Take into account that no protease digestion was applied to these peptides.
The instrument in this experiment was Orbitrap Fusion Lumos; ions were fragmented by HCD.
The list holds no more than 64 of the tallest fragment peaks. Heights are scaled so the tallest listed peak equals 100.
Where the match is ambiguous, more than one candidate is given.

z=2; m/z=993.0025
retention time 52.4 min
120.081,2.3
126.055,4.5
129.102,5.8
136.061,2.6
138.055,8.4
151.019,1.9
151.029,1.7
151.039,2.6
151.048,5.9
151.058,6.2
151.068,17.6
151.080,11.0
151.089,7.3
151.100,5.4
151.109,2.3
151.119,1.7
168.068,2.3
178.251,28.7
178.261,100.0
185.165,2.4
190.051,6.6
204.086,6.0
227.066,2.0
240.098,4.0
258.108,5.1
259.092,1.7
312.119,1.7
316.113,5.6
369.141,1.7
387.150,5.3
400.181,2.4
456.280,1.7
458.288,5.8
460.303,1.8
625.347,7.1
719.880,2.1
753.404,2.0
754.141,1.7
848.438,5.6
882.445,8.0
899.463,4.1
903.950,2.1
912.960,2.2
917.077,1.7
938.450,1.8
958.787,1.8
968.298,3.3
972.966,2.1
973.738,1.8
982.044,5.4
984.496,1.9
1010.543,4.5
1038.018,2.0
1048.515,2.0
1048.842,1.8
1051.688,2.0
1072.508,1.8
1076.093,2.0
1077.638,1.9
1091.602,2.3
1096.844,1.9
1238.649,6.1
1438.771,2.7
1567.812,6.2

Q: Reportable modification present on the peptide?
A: No, none.

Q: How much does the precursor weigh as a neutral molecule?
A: Neutral mass = 2 × (m/z − 1.00728) = 1983.990 Da.

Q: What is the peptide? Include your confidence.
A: VIQHFQEKVESLEQEAA (0.99)

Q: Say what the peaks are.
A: 120.081 is immonium F | 185.165 is a2 | 400.181 is y4-H2O | 625.347 is b5 | 719.880 is b12^2+ | 753.404 is b6 | 848.438 is b14^2+ | 882.445 is b7 | 903.950 is b15-H2O^2+ | 912.960 is b15^2+ | 984.496 is precursor-NH3^2+ | 1010.543 is b8 | 1091.602 is b9-H2O | 1238.649 is b10 | 1438.771 is b12 | 1567.812 is b13